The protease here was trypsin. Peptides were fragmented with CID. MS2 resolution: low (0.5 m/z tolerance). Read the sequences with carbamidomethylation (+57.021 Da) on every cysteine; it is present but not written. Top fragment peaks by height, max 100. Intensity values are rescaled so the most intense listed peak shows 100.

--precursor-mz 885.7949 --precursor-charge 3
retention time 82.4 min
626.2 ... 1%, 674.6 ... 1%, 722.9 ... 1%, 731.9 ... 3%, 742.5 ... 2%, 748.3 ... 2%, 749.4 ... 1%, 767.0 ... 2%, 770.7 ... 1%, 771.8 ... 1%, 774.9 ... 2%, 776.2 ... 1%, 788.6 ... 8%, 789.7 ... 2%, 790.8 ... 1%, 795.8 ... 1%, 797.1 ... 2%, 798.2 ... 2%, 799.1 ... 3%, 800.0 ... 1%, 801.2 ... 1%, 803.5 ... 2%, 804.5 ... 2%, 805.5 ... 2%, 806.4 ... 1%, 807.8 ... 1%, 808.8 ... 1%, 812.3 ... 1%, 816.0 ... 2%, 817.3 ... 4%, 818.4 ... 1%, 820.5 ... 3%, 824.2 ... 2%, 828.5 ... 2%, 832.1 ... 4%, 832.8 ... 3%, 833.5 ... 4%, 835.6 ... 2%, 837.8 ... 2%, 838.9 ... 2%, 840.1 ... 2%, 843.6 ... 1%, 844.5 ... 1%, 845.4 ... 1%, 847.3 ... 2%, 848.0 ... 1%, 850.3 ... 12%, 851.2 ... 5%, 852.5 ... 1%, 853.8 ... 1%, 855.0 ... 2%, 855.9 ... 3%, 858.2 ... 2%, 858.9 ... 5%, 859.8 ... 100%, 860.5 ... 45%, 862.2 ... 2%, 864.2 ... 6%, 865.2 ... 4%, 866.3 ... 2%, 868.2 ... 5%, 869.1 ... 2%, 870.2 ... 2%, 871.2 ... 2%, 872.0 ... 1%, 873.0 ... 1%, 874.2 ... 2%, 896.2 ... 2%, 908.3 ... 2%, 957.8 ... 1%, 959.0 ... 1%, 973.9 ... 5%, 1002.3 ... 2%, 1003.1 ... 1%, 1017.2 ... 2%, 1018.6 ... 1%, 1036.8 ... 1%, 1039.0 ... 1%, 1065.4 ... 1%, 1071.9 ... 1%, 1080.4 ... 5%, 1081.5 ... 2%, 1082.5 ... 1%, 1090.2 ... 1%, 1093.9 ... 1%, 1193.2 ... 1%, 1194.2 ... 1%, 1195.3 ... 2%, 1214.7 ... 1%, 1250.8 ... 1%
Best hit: KVADALANAAGHLDDLPGALSALSDLH, 0.35; anything else, 0.65
Fragment ions:
788.6	b16^2
731.9	b15^2